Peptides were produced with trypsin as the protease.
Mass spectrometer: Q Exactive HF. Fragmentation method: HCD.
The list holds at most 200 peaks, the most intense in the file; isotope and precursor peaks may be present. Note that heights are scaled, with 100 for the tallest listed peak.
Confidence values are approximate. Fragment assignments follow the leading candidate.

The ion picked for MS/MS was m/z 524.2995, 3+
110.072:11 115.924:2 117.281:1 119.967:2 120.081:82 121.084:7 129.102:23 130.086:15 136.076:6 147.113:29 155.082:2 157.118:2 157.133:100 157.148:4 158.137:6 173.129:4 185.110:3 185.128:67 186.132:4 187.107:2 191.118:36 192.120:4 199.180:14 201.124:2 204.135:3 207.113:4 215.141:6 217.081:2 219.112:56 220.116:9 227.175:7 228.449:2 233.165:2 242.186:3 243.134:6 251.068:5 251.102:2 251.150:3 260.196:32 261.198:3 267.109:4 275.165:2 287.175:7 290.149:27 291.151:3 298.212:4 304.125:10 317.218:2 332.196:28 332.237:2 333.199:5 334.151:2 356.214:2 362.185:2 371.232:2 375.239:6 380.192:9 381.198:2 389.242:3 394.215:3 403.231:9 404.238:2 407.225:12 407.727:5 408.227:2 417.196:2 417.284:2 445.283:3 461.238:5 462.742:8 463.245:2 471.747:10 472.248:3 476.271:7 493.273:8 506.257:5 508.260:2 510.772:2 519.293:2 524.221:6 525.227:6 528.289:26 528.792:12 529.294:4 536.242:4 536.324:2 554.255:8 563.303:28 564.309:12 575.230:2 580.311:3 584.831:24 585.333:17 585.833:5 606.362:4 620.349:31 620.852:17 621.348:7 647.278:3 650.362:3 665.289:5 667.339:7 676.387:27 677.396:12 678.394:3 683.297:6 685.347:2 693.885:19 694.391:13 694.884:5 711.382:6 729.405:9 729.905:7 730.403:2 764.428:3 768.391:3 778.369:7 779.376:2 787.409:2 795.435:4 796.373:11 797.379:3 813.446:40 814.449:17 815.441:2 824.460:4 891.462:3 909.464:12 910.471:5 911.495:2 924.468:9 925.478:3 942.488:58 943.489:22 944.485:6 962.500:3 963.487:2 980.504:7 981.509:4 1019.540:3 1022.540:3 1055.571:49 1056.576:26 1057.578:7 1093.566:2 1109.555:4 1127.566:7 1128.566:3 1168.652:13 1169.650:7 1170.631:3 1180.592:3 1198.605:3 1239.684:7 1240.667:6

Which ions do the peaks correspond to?
147.113: y_1
260.196: y_2
389.242: y_3
476.271: y_4
563.303: y_5
676.387: y_6
813.446: y_7
407.225: y_7++
942.488: y_8
471.747: y_8++
1055.571: y_9
528.289: y_9++
1168.652: y_10
584.831: y_10++
1239.684: y_11
620.349: y_11++
693.885: y_12++
729.405: y_13++
185.128: b_2
332.196: b_3
403.231: b_4
129.102: y_1-H2O
130.086: y_1-NH3
242.186: y_2-H2O
371.232: y_3-H2O
795.435: y_7-H2O
924.468: y_8-H2O
462.742: y_8-H2O++
157.133: a_2
375.239: a_4
173.129: internal LS-CO
191.118: internal AF-CO
199.180: internal II-CO
201.124: internal LS
215.141: internal IE-CO
217.081: internal SE
219.112: internal AF
227.175: internal II
243.134: internal IE
251.150: internal HL
267.109: internal EH
290.149: internal AFA
298.212: internal AII
362.185: internal IEH-H2O
380.192: internal IEH
417.196: internal LSSE
445.283: internal FAII
493.273: internal IIEH
110.072: immonium H
120.081: immonium F
121.084: immonium F isotope
158.137: a_2 isotope
186.132: b_2 isotope
192.120: internal AF-CO isotope
220.116: internal AF isotope
261.198: y_2 isotope
291.151: internal AFA isotope
333.199: b_3 isotope
381.198: internal IEH isotope
404.238: b_4 isotope
407.727: y_7++ isotope
408.227: y_7++ 2nd isotope
463.245: y_8-H2O++ isotope
472.248: y_8++ isotope
528.792: y_9++ isotope
529.294: y_9++ 2nd isotope
564.309: y_5 isotope
585.333: y_10++ isotope
585.833: y_10++ 2nd isotope
620.852: y_11++ isotope
621.348: y_11++ 2nd isotope
677.396: y_6 isotope
678.394: y_6 2nd isotope
694.391: y_12++ isotope
729.905: y_13++ isotope
730.403: y_13++ 2nd isotope
814.449: y_7 isotope
925.478: y_8-H2O isotope
943.489: y_8 isotope
944.485: y_8 2nd isotope
1056.576: y_9 isotope
1057.578: y_9 2nd isotope
1169.650: y_10 isotope

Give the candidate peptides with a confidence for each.
LAFAIIEHLSSELK - 0.99

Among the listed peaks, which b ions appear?
b2, b3 and b4.

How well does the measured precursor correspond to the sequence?
The theoretical value, m/z 524.2995, yields a relative error of 0.0 ppm.

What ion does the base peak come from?
Ion a_2 is the peak at m/z 157.133: the first 2 residues (LA), charge 1+, minus CO.